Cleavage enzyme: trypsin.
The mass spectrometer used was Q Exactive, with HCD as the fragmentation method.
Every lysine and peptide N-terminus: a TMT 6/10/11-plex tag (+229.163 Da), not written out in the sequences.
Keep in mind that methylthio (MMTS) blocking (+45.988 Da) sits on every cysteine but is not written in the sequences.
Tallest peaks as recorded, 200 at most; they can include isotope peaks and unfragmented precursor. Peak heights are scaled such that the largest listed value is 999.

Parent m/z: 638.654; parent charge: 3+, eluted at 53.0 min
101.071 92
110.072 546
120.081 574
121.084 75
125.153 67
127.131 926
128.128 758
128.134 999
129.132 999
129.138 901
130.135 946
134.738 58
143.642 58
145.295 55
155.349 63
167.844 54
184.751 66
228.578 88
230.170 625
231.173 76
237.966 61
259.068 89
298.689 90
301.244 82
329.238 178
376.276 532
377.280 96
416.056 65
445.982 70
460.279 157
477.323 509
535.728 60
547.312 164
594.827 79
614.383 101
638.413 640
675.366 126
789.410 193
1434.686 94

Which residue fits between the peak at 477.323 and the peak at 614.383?
Measured gap 137.060 versus residue mass 137.059: a match to histidine (H).

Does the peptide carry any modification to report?
None to report.

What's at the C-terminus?
K, lysine.

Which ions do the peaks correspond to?
376.28: y1
477.32: y2
614.38: y3
329.24: b1
460.28: b2
547.31: b3
675.37: b4
789.41: b5
298.69: y3-H2O++
301.24: a1
101.07: immonium Q
110.07: immonium H
120.08: immonium F
230.17: intact tag
127.13: tag reporter
128.13: tag reporter
128.13: tag reporter
129.13: tag reporter
129.14: tag reporter
130.14: tag reporter
121.08: immonium F iso1
231.17: intact tag iso1
377.28: y1 iso1

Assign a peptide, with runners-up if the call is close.
1) VMSQNFTNCHTK 0.99

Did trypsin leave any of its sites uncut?
The peptide contains none.

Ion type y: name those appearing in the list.
y1, y2 and y3.